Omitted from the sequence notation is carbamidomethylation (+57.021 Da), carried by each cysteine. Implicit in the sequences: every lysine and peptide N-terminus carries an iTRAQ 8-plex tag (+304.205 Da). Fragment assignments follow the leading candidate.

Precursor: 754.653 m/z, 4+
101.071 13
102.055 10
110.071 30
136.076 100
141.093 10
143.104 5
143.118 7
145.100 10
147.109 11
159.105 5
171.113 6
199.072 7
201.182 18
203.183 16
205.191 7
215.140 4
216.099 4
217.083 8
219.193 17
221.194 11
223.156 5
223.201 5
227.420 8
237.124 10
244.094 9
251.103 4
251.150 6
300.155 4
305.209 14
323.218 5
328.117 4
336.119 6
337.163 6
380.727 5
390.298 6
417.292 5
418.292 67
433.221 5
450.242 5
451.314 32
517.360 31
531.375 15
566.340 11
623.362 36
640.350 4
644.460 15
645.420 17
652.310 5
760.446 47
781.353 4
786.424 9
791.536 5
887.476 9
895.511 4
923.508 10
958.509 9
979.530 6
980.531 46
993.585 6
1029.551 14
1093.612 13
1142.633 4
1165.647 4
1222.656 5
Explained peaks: 451.314 [y1]; 566.340 [y2]; 623.362 [y3]; 786.424 [y4]; 887.476 [y5]; 958.509 [y6]; 1029.551 [y7]; 1142.633 [y8]; 640.350 [y9^2]; 418.292 [b1]; 517.360 [b2]; 645.420 [b3]; 760.446 [b4]; 923.508 [b5]; 980.531 [b6]; 1093.612 [b7]; 1222.656 [b8]; 390.298 [a1]; 895.511 [a5]; 143.118 [int(GL-CO)]; 171.113 [int(GL)]; 199.072 [int(ES-H2O)]; 217.083 [int(ES)]; 223.156 [int(HL-CO)]; 251.150 [int(HL)]; 300.155 [int(GLE)]; 336.119 [int(DYG)]; 337.163 [int(AQH)]; 450.242 [int(AQHL)]; 101.071 [imm(Q)]; 102.055 [imm(E)]; 110.071 [imm(H)]; 136.076 [imm(Y)]; 305.209 [intact tag]
Suggested sequence: LVQDYGLESEVAQHLAATYGDK, 0.99
Elemental formula: C120[13C]14H211N33[15N]2O43
Theoretical neutral mass: 3014.5810 Da
Bond coverage: 17 of 21
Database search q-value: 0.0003
Neutral mass: 3014.583 Da

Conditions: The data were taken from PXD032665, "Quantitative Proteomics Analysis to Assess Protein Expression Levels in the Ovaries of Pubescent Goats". The specimen is from Capra hircus. Sample details: strain: Anhui white goat; material: ovary; itraq mix: prepubertal and pubertal ovaries. Protein digestion was performed with trypsin. Mass spectrometer: Q Exactive HF.